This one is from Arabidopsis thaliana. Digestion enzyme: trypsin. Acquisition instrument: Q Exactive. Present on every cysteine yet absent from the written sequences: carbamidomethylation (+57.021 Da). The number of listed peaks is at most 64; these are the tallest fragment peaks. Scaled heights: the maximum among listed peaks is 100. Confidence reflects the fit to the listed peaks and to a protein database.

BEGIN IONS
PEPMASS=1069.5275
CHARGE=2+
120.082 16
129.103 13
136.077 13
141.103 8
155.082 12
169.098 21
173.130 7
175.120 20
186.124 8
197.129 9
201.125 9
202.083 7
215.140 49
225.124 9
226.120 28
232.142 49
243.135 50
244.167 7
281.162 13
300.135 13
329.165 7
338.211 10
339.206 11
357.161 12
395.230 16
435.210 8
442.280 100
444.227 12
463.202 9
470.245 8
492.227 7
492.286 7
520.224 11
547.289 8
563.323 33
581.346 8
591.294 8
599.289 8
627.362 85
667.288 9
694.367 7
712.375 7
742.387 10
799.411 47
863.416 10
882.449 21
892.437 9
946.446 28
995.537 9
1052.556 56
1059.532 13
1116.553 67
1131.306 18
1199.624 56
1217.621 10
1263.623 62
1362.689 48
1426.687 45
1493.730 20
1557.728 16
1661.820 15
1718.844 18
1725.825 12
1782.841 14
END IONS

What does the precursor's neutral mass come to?
Result 2137.040 Da; calc: (m/z − 1.00728) × 2.

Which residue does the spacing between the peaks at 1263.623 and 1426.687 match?
Observed 163.064, residue mass 163.063, matched to tyrosine (Y).

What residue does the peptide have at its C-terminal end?
R, that is, arginine.

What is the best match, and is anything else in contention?
ELIGPAMYFGLM(ox)GDGQPIGR
How sure: almost certain, 99%

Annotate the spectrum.
Imm-F 120.082, Imm-Y 136.077, internal PA-CO 141.103, internal GP 155.082, internal PA 169.098, y1 175.120, a2 215.140, b2-H2O 225.124, internal QP 226.120, y2 232.142, b2 243.135, b3-H2O 338.211, internal QPI 339.206, internal GPAM 357.161, b4-H2O 395.230, y4 442.280, internal PAMY 463.202, b5-H2O 492.286, b6-H2O 563.323, y6 627.362, b7-H2O 694.367, b7 712.375, y7 742.387, y8 799.411, y16++ 863.416, y9-CH4SO 882.449, y9 946.446, y10-CH4SO 995.537, y11-CH4SO 1052.556, y10 1059.532, y11 1116.553, y12-CH4SO 1199.624, y12 1263.623, y13-CH4SO 1362.689, y13 1426.687, y14-CH4SO 1493.730, y14 1557.728, y16-CH4SO 1661.820, y17-CH4SO 1718.844, y16 1725.825, y17 1782.841

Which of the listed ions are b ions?
b2 and b7.

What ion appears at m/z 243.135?
That's b2 at m/z 243.135, in other words the first 2 residues (EL), charge 1+.

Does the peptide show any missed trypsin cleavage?
None.

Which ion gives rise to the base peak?
You are looking at y4 at m/z 442.280, which corresponds to the last 4 residues (PIGR), charge 1+.